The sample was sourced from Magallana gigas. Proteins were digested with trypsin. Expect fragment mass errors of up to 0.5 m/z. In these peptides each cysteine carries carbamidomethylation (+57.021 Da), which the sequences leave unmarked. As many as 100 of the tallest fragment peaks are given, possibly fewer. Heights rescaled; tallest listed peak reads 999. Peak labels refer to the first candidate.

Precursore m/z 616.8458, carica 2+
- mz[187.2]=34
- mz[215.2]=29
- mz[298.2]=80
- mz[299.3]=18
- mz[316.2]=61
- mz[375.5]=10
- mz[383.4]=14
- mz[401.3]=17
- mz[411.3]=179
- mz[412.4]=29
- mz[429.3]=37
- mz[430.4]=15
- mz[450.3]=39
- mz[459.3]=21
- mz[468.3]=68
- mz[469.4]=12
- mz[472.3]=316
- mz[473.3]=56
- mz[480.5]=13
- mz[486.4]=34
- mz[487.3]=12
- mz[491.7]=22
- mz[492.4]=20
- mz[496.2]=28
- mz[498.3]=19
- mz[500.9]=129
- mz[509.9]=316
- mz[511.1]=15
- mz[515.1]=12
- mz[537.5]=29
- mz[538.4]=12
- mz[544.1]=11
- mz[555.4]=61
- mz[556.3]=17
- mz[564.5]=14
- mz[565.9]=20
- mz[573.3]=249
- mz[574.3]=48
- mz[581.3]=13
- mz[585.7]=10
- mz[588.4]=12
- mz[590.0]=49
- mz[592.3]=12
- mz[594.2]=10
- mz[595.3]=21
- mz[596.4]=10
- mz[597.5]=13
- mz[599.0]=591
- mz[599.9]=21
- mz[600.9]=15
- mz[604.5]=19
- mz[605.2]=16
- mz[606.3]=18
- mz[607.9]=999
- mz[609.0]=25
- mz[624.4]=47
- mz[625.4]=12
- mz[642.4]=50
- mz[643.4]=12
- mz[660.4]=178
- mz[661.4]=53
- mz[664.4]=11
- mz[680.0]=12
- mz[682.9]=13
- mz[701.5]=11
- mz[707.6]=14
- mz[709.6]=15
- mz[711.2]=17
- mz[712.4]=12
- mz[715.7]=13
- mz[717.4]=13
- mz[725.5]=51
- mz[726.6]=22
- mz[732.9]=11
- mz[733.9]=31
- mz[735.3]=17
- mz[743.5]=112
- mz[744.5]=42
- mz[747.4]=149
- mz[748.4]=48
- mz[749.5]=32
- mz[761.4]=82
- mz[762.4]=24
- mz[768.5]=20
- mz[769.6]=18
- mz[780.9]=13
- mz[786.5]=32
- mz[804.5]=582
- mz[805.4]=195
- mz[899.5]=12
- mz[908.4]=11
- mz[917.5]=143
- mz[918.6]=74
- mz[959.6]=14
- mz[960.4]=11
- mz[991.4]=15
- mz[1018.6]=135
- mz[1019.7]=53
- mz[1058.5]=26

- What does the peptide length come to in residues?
  Length: 12 residues.

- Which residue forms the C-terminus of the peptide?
  Arginine [R].

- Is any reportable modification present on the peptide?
  No modification to report.

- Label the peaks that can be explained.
  607.9 parent-H2O++, 804.5 y8+, 472.3 y4+, 509.9 y10++, 573.3 b6+ or y5+, 805.4 y8+ isotope, 411.3 b4-H2O+, 660.4 y6+ or b7+, 747.4 y7+, 917.5 y9+, 1018.6 y10+, 500.9 y10-H2O++, 743.5 b8-H2O+, 761.4 b8+, 298.2 b3-H2O+, 918.6 y9+ isotope, 468.3 b5-H2O+, 316.2 b3+, 473.3 y4+ isotope, 1019.7 y10+ isotope, 748.4 y7+ isotope, 744.5 b8-H2O+ isotope, 429.3 b4+, 187.2 a2+, 486.4 b5+, 786.5 y8-H2O+, 215.2 b2+, 412.4 b4-H2O+ isotope, 1058.5 b11+, 762.4 b8+ isotope, 459.3 y9++, 430.4 b4+ isotope, 487.3 b5+ isotope, 469.4 b5-H2O+ isotope

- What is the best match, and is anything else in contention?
  TLTIGSSTPSIR (99%)

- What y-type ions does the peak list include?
  y4, y7, y8, y9 and y10.

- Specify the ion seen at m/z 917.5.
  At m/z 917.5 the ion is y9+, which denotes the last 9 residues (IGSSTPSIR), charge 1+.

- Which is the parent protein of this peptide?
  CUB domain-containing protein (A0A8W8KBQ7), residues 35 to 46 (shared; other genes: 2).